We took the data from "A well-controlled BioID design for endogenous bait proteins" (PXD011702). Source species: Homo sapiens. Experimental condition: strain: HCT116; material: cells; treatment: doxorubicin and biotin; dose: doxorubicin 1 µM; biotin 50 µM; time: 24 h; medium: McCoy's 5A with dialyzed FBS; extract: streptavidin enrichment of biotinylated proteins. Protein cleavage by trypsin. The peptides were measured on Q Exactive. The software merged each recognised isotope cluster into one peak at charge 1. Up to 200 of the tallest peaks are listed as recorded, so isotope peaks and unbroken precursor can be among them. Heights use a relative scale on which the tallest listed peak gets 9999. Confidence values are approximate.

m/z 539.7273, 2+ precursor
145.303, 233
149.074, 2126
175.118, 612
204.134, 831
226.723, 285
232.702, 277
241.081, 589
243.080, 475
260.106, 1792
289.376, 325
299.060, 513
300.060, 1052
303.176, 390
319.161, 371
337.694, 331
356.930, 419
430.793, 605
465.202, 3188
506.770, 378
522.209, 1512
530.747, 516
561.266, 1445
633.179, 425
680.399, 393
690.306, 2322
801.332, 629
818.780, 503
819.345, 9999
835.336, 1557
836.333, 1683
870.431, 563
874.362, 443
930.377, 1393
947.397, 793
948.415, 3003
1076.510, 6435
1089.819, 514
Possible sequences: {"MQEEEEQR": "99%"}
Modifications: none
Molecular formula: C41H67N13O19S
Theoretical neutral mass: 1077.4397 Da
Cleavages seen: 6 of 7
Protein match: Espin (ESPN, B1AK53)
Protein positions: 766-773
Protein's organism: Homo sapiens
Annotated peaks: y1 (175.118), y2 (303.176), y4 (561.266), y5 (690.306), y6 (819.345), y7 (947.397), b2 (260.106), y6-H2O (801.332), y7-NH3 (930.377), y7-H2O++ (465.202), b2-NH3 (243.080)